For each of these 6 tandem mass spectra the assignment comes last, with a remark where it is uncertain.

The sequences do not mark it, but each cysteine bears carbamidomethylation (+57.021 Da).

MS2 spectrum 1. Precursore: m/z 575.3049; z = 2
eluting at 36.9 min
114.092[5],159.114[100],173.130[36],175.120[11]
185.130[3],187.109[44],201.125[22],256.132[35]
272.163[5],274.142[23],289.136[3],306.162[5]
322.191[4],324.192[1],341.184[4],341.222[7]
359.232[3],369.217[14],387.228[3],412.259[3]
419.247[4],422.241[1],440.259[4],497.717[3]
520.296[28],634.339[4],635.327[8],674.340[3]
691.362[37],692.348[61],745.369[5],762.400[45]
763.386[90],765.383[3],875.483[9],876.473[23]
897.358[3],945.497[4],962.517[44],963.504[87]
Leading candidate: SVSLAGN[Deamidated]TIMR (confidence 99%)
Precursor mass error: +8.1 ppm
Assignments:
114.092[5] "none",159.114[100] "a2",173.130[36] "SL-CO internal",175.120[11] "y1"
185.130[3] "LA internal",187.109[44] "b2",201.125[22] "SL internal",256.132[35] "b3-H2O"
272.163[5] "SLA internal",274.142[23] "b3",289.136[3] "y2-NH3",306.162[5] "y2"
322.191[4] "none",324.192[1] "none",341.184[4] "none",341.222[7] "none"
359.232[3] "a4",369.217[14] "b4-H2O",387.228[3] "b4",412.259[3] "none"
419.247[4] "y3",422.241[1] "none",440.259[4] "b5-H2O",497.717[3] "none"
520.296[28] "y4",634.339[4] "none",635.327[8] "y5",674.340[3] "y6-H2O"
691.362[37] "none",692.348[61] "y6",745.369[5] "y7-H2O",762.400[45] "none"
763.386[90] "y7",765.383[3] "none",875.483[9] "none",876.473[23] "y8"
897.358[3] "none",945.497[4] "y9-H2O",962.517[44] "none",963.504[87] "y9"

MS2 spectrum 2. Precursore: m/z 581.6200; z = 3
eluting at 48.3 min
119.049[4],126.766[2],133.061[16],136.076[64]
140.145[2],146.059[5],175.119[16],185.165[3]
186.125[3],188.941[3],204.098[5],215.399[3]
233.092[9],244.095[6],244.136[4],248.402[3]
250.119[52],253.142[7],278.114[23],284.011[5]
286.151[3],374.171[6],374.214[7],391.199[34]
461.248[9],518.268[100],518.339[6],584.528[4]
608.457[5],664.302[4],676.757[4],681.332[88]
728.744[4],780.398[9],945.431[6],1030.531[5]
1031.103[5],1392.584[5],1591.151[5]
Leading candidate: NYILDQTNVYGSAQR picked at isotope +1 (confidence 70%) / NYILDQTN[Deamidated]VYGSAQR (confidence 10%) / NYILDQ[Deamidated]TNVYGSAQR (confidence 10%)
Assignments (first sequence):
119.049[4] "none",126.766[2] "none",133.061[16] "none",136.076[64] "imm. Y"
140.145[2] "none",146.059[5] "none",175.119[16] "y1",185.165[3] "none"
186.125[3] "none",188.941[3] "none",204.098[5] "none",215.399[3] "none"
233.092[9] "none",244.095[6] "DQ internal",244.136[4] "none",248.402[3] "none"
250.119[52] "a2",253.142[7] "none",278.114[23] "b2",284.011[5] "none"
286.151[3] "y2-NH3",374.171[6] "b3-NH3",374.214[7] "y3",391.199[34] "b3"
461.248[9] "y4",518.268[100] "y5",518.339[6] "none",584.528[4] "none"
608.457[5] "none",664.302[4] "y6-NH3",676.757[4] "none",681.332[88] "y6"
728.744[4] "none",780.398[9] "y7",945.431[6] "b8-NH3",1030.531[5] "none"
1031.103[5] "none",1392.584[5] "none",1591.151[5] "none"

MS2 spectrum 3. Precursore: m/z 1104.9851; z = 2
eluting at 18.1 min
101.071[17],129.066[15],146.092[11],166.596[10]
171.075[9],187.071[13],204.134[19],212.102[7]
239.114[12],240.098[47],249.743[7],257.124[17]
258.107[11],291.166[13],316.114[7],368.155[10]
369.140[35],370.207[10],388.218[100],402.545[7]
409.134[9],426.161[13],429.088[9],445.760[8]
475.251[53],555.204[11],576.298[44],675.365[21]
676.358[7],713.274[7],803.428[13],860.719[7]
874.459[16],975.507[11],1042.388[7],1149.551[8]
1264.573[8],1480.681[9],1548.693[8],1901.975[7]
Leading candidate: [Carbamyl]-QQEGEASSQDMTAQVTSPSGK (confidence 90%)
Precursor mass error: -2.0 ppm
Assignments:
101.071[17] "imm. Q",129.066[15] "none",146.092[11] "none",166.596[10] "none"
171.075[9] "none",187.071[13] "EG internal",204.134[19] "y2",212.102[7] "none"
239.114[12] "none",240.098[47] "QE-H2O internal",249.743[7] "none",257.124[17] "none"
258.107[11] "QE internal",291.166[13] "y3",316.114[7] "EGE internal",368.155[10] "none"
369.140[35] "none",370.207[10] "y4-H2O",388.218[100] "y4",402.545[7] "none"
409.134[9] "none",426.161[13] "none",429.088[9] "none",445.760[8] "none"
475.251[53] "y5",555.204[11] "none",576.298[44] "y6",675.365[21] "y7"
676.358[7] "none",713.274[7] "none",803.428[13] "y8",860.719[7] "none"
874.459[16] "y9",975.507[11] "y10",1042.388[7] "none",1149.551[8] "none"
1264.573[8] "none",1480.681[9] "none",1548.693[8] "none",1901.975[7] "none"

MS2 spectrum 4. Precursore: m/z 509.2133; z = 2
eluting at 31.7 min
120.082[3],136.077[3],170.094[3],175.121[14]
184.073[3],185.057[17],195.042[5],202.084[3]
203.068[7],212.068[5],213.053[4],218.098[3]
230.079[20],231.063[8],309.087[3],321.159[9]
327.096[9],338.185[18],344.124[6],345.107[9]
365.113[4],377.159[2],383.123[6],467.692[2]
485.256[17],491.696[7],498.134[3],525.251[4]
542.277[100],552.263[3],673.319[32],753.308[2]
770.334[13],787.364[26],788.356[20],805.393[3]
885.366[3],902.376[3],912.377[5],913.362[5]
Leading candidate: DN[Deamidated]NMGFYR (confidence 50%) / DNN[Deamidated]MGFYR (confidence 50%)
Assignments (first sequence):
120.082[3] "imm. F",136.077[3] "imm. Y",170.094[3] "none",175.121[14] "y1"
184.073[3] "none",185.057[17] "none",195.042[5] "none",202.084[3] "N[Deamidated]N-CO internal"
203.068[7] "a2",212.068[5] "none",213.053[4] "b2-H2O",218.098[3] "none"
230.079[20] "N[Deamidated]N internal",231.063[8] "b2",309.087[3] "none",321.159[9] "y2-NH3"
327.096[9] "b3-H2O",338.185[18] "y2",344.124[6] "none",345.107[9] "b3"
365.113[4] "none",377.159[2] "none",383.123[6] "none",467.692[2] "none"
485.256[17] "y3",491.696[7] "none",498.134[3] "none",525.251[4] "y4-NH3"
542.277[100] "y4",552.263[3] "none",673.319[32] "y5",753.308[2] "none"
770.334[13] "y6-NH3",787.364[26] "y6",788.356[20] "none",805.393[3] "none"
885.366[3] "y7-NH3",902.376[3] "none",912.377[5] "none",913.362[5] "none"

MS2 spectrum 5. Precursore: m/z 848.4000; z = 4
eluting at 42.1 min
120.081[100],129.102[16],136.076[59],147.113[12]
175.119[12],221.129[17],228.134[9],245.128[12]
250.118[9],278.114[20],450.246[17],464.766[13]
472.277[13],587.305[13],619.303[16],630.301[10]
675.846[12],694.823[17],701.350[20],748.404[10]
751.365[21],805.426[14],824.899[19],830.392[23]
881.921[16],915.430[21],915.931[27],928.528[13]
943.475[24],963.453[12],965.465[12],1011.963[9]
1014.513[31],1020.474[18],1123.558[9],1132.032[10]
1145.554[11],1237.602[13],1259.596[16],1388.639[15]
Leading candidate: FPLYNLGFGNNLNYNFLENMALENHGFAR picked at isotope +1 (confidence 75%) / FPLYNLGFGNNLN[Deamidated]YNFLENMALENHGFAR (confidence 10%)
Assignments (first sequence):
120.081[100] "imm. F",129.102[16] "none",136.076[59] "imm. Y",147.113[12] "none"
175.119[12] "y1",221.129[17] "none",228.134[9] "NL internal",245.128[12] "b2"
250.118[9] "YN-CO internal",278.114[20] "YN internal",450.246[17] "y4",464.766[13] "none"
472.277[13] "none",587.305[13] "y5",619.303[16] "none",630.301[10] "y11^2+"
675.846[12] "none",694.823[17] "y12^2+",701.350[20] "y6",748.404[10] "b6"
751.365[21] "y13^2+",805.426[14] "b7",824.899[19] "y14^2+",830.392[23] "y7"
881.921[16] "y15^2+",915.430[21] "none",915.931[27] "none",928.528[13] "none"
943.475[24] "y8",963.453[12] "y16^2+",965.465[12] "none",1011.963[9] "y17-NH3^2+"
1014.513[31] "y9",1020.474[18] "y17^2+",1123.558[9] "b10",1132.032[10] "none"
1145.554[11] "y10",1237.602[13] "b11",1259.596[16] "y11",1388.639[15] "y12"

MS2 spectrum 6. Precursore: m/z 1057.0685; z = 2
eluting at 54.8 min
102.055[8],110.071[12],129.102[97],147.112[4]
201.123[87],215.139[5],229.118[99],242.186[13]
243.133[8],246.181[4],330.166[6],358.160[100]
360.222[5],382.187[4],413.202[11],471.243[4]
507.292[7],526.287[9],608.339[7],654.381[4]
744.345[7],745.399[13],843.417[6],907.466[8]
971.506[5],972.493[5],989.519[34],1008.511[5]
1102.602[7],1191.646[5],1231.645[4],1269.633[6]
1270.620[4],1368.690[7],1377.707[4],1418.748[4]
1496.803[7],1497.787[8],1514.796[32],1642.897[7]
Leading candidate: DIEIKPSVELPFHTFNVK (confidence 99%)
Precursor mass error: -1.5 ppm
Assignments:
102.055[8] "imm. E",110.071[12] "imm. H",129.102[97] "y1-H2O",147.112[4] "y1"
201.123[87] "a2",215.139[5] "IE-CO internal",229.118[99] "b2",242.186[13] "IK internal"
243.133[8] "IE internal",246.181[4] "y2",330.166[6] "a3",358.160[100] "b3"
360.222[5] "y3",382.187[4] "PFH internal",413.202[11] "PSVE internal",471.243[4] "b4"
507.292[7] "y4",526.287[9] "PSVEL internal",608.339[7] "y5",654.381[4] "none"
744.345[7] "PFHTFN internal",745.399[13] "y6",843.417[6] "none",907.466[8] "none"
971.506[5] "y8-H2O",972.493[5] "y8-NH3",989.519[34] "y8",1008.511[5] "none"
1102.602[7] "y9",1191.646[5] "none",1231.645[4] "y10",1269.633[6] "none"
1270.620[4] "none",1368.690[7] "none",1377.707[4] "none",1418.748[4] "none"
1496.803[7] "none",1497.787[8] "none",1514.796[32] "y13",1642.897[7] "y14"

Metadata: The material is from Homo sapiens. Protein cleavage by trypsin. MS2 fragmentation method: HCD.